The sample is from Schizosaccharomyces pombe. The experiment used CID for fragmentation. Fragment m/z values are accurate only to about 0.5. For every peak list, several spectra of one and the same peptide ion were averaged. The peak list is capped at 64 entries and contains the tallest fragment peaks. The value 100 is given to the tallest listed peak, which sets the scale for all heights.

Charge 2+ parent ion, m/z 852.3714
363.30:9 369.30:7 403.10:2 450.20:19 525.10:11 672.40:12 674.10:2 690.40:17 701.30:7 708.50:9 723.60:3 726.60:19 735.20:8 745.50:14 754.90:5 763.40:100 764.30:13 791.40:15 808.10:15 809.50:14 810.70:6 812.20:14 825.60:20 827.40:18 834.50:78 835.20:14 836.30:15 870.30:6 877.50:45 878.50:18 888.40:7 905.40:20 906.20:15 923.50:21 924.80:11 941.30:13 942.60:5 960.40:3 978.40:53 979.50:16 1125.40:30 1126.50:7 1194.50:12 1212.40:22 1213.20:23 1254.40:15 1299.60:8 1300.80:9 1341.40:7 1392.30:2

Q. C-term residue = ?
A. Arginine (R).

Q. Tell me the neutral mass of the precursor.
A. Take the m/z, subtract 1.00728, multiply what remains by 2, and you get 1702.728 Da.

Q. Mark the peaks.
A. y7 (763.40), y9 (978.40), y8 (877.50), y10 (1125.40), y11 (1212.40), y4 (450.20), y8 isotope (878.50), b8 (827.40), y9 isotope (979.50), b12 (1254.40), y7 isotope (764.30), b9 (941.30), y11-H2O (1194.50), y3 (363.30), y12 (1299.60), b13 (1341.40), y10 isotope (1126.50), y13++ (701.30), y9-H2O (960.40)

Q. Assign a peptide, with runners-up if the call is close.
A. DTSTSSFTNPTDSSTR (prob. 0.99)

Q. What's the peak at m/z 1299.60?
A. The peak at m/z 1299.60 belongs to y12, i.e. the last 12 residues (SSFTNPTDSSTR), charge 1+.

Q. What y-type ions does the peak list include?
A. y3, y4, y7, y8, y9, y10, y11, y12 and y13.